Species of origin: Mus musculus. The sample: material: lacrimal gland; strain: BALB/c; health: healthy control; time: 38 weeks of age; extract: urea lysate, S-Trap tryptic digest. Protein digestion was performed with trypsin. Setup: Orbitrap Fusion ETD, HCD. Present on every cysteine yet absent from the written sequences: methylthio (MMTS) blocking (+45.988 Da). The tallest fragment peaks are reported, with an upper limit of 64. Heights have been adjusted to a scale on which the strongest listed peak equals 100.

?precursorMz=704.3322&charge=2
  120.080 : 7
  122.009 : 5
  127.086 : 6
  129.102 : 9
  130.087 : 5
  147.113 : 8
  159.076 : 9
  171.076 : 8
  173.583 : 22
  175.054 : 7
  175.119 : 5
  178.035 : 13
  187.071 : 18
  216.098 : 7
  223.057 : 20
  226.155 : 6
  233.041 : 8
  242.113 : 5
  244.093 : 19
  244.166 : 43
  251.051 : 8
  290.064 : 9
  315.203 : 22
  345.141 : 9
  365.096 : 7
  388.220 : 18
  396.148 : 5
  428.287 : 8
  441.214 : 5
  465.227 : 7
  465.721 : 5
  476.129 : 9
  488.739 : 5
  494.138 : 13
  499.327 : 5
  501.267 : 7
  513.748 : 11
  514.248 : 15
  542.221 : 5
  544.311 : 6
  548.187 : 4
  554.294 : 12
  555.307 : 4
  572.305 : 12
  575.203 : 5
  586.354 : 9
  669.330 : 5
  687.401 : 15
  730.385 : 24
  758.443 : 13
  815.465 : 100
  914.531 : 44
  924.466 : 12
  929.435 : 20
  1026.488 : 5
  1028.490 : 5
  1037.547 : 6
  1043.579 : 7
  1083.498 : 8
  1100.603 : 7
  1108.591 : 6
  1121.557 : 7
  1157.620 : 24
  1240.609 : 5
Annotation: {"147.113": "y1", "244.166": "y2", "315.203": "y3", "428.287": "y4", "499.327": "y5", "586.354": "y6", "687.401": "y7", "758.443": "y8", "815.465": "y9", "914.531": "y10", "1043.579": "y11", "1100.603": "y12", "1157.620": "y13", "251.051": "b2", "365.096": "b4", "494.138": "b5", "129.102": "y1-H2O", "130.087": "y1-NH3", "226.155": "y2-H2O", "233.041": "b2-H2O", "290.064": "b3-H2O", "476.129": "b5-H2O", "575.203": "b6-H2O", "122.009": "a1", "223.057": "a2", "159.076": "int. TG", "187.071": "int. GE", "216.098": "int. TGG", "244.093": "int. GGE", "345.141": "int. TGGE"}
Possible peptides: {"CTGGEVGATSALAPK": "99%"}
Calculated monoisotopic mass: 1406.6534 Da; Matched intensity: 61%; Bonds covered: 13 of 14; Source protein: Large ribosomal subunit protein uL11 (Rpl12, P35979); Organism: Mus musculus